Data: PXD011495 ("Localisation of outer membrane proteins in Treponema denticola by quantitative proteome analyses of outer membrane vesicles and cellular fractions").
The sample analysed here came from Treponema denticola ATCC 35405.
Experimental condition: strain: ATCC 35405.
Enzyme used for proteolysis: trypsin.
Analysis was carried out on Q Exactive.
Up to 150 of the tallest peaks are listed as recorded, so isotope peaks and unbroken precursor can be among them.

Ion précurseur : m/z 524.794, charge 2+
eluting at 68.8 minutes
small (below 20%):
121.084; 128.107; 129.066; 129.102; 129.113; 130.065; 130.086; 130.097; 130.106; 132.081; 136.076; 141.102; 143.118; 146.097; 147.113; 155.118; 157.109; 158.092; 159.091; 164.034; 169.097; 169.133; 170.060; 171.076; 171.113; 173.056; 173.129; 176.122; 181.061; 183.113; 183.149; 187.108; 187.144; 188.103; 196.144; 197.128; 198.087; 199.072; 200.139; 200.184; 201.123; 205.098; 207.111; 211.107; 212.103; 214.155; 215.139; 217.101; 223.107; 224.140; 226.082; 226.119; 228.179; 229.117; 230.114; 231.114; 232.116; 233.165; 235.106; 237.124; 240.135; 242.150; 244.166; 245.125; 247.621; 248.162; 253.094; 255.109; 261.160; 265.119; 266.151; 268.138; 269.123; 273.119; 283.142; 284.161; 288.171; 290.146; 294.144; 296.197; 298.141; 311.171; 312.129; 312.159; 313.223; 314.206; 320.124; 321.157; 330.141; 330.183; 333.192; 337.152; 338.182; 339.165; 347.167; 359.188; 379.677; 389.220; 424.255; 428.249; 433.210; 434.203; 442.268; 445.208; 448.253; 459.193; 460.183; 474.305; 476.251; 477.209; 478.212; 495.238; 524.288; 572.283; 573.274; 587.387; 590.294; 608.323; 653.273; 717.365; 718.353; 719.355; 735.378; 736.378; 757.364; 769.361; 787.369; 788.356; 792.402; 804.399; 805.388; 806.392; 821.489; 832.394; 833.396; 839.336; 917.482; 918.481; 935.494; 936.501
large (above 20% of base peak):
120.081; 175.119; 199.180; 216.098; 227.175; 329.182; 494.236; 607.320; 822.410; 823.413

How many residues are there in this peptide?
Number of residues: 9.

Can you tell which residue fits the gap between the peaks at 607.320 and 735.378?
Peak-to-peak difference 128.058; matches glutamine (Q), residue mass 128.059.

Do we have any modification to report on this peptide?
No, none.

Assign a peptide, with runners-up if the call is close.
LLSQLFGDR (0.99)

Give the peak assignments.
imm(F)	120.081
imm(F) isotope	121.084
imm(R)	129.113
y1-H2O	157.109
y1-NH3	158.092
int GD	173.056
int LS-CO	173.129
y1	175.119
y1 isotope	176.122
int LS-H2O	183.113
int SQ-CO	188.103
int SQ-H2O	198.087
a2	199.180
a2 isotope	200.184
int LS	201.123
int FG	205.098
int QL-CO	214.155
int SQ	216.098
int SQ isotope	217.101
b2	227.175
b2 isotope	228.179
int LF-CO	233.165
int QL	242.150
y4²⁺	247.621
int LF	261.160
y2-NH3	273.119
y2	290.146
b3-H2O	296.197
int LSQ-H2O	311.171
b3	314.206
int FGD	320.124
int LSQ	329.182
y3-NH3	330.141
int LSQ isotope	330.183
y3	347.167
y6-H2O²⁺	359.188
int QLF	389.220
b4-H2O	424.255
int LFGD	433.210
b4	442.268
int SQLF	476.251
y4-NH3	477.209
y4-NH3 isotope	478.212
y4	494.236
y4 isotope	495.238
y5-NH3	590.294
y5	607.320
y5 isotope	608.323
y6-H2O	717.365
y6-NH3	718.353
y6-NH3 isotope	719.355
y6	735.378
y6 isotope	736.378
y7-H2O	804.399
y7-NH3	805.388
y7-NH3 isotope	806.392
y7	822.410
y7 isotope	823.413
y8-H2O	917.482
y8-H2O isotope	918.481
y8	935.494
y8 isotope	936.501

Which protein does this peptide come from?
Pyruvate ferredoxin/flavodoxin oxidoreductase family protein (TDE_0665, Q73PY0), residues 839 to 847.

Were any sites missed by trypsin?
Missed cleavages: none.

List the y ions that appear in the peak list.
y1, y2, y3, y4, y5, y6, y7 and y8.

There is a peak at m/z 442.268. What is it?
Ion: b4. m/z: 442.268. Corresponds to the first 4 residues (LLSQ), charge 1+.